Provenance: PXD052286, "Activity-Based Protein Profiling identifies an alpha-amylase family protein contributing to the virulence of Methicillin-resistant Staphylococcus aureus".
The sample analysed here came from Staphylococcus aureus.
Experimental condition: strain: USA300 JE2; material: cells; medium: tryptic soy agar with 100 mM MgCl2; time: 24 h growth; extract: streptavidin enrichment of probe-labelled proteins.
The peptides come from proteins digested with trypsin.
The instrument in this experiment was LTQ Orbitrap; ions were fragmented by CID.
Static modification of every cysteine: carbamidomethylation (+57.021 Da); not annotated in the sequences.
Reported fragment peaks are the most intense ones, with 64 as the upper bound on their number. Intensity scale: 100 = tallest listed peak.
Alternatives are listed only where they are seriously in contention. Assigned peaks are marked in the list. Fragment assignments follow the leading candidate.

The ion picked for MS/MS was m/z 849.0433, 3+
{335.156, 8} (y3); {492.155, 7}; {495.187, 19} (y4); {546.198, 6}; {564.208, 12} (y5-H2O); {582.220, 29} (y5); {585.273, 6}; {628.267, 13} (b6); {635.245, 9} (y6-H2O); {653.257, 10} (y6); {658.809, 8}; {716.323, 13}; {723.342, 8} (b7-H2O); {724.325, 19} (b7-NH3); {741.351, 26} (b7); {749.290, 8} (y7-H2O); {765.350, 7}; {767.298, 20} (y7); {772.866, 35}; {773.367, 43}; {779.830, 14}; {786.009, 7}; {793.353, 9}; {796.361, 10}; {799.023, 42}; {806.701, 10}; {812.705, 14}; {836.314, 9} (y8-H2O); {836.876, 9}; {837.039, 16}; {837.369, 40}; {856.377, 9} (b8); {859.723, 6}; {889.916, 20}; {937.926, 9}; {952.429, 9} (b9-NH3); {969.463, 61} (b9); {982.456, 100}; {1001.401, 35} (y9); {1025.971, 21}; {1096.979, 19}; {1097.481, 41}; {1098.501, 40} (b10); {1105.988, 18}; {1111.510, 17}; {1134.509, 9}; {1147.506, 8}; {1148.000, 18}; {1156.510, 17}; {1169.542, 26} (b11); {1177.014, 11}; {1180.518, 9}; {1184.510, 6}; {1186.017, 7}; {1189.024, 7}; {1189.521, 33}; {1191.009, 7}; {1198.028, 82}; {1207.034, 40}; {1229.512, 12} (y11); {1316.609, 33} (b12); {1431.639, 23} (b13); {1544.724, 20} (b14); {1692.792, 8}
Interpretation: GVNDNQLDIEAFDIFSNASCTTN (very strong)
Chemical formula: C106H161N29O42S | Mass error: +0.2 ppm | Explained intensity: 36% | From protein: Glyceraldehyde-3-phosphate dehydrogenase 2 (gapA2, P64180) | Taxon: Staphylococcus aureus | Peptide ends: one end was not made by the enzyme | Residues the ladder does not order: G1-Q6, F15-S16, T21-N23